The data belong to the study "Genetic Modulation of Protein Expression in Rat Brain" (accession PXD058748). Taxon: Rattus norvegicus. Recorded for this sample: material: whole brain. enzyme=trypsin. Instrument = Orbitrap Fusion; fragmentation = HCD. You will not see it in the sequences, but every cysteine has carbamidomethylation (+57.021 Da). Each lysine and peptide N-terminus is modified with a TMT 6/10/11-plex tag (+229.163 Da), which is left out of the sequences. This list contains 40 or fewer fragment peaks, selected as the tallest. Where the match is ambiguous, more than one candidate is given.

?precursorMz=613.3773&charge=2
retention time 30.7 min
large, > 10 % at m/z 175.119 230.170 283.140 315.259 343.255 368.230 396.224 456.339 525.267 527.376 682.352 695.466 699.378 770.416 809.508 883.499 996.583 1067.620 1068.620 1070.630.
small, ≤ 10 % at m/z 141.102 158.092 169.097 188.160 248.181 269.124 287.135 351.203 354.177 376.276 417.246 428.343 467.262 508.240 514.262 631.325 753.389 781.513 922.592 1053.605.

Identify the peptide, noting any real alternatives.
IIAPANLER
Conf.: 90%

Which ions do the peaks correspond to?
- int AP-CO, 141.102
- y_1-NH3, 158.092
- int AP, 169.097
- y_1, 175.119
- whole tag, 230.170
- int PAN, 283.140
- y_2-NH3, 287.135
- a_1, 315.259
- b_1, 343.255
- int APAN, 354.177
- int PANL, 396.224
- y_3, 417.246
- a_2, 428.343
- b_2, 456.339
- y_4-NH3, 514.262
- int PANLE, 525.267
- b_3, 527.376
- y_6-NH3, 682.352
- b_5, 695.466
- y_6, 699.378
- y_7-NH3, 753.389
- y_7, 770.416
- a_6, 781.513
- b_6, 809.508
- y_8, 883.499
- b_7, 922.592

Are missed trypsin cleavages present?
No.

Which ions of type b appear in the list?
b1, b2, b3, b5, b6 and b7.